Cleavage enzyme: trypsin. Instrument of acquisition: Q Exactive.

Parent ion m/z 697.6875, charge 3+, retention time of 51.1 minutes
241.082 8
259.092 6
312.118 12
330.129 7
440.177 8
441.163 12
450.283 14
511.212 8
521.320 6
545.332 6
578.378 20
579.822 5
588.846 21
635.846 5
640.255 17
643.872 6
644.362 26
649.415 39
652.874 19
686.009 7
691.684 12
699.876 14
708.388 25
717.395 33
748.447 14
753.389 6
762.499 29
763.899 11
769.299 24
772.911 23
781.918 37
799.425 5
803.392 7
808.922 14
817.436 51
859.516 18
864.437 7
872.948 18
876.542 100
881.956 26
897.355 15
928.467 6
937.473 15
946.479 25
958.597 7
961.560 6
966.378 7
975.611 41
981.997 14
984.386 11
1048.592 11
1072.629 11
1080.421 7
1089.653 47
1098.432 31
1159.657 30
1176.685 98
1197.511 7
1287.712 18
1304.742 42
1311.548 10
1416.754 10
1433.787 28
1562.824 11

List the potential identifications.
QAEEAEEQSNVNLAKFRK
Estimated confidence: firm, 99%
Could also be: -

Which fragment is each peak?
241.082 (internal EE-H2O) | 259.092 (internal EE) | 312.118 (b3-NH3) | 330.129 (internal AEE) | 440.177 (b4-H2O) | 441.163 (b4-NH3) | 450.283 (y3) | 511.212 (b5-H2O) | 545.332 (y9^2+) | 578.378 (y4) | 588.846 (y10^2+) | 640.255 (b6-H2O) | 643.872 (y11-H2O^2+) | 644.362 (y11-NH3^2+) | 649.415 (y5) | 652.874 (y11^2+) | 691.684 (precursor-H2O^3+) | 708.388 (y12-H2O^2+) | 717.395 (y12^2+) | 762.499 (y6) | 769.299 (b7-H2O) | 772.911 (y13-H2O^2+) | 781.918 (y13^2+) | 808.922 (y14-NH3^2+) | 817.436 (y14^2+) | 859.516 (y7-NH3) | 872.948 (y15-H2O^2+) | 876.542 (y7) | 881.956 (y15^2+) | 897.355 (b8-H2O) | 937.473 (y16-H2O^2+) | 946.479 (y16^2+) | 975.611 (y8) | 981.997 (y17^2+) | 984.386 (b9-H2O) | 1072.629 (y9-NH3) | 1089.653 (y9) | 1098.432 (b10-H2O) | 1159.657 (y10-NH3) | 1176.685 (y10) | 1197.511 (b11-H2O) | 1287.712 (y11-NH3) | 1304.742 (y11) | 1311.548 (b12-H2O) | 1416.754 (y12-NH3) | 1433.787 (y12) | 1562.824 (y13)

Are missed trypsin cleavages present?
Count: 2. Location: after K15 and R17.

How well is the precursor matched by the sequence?
A theoretical m/z of 697.6870 puts the error at +0.7 ppm.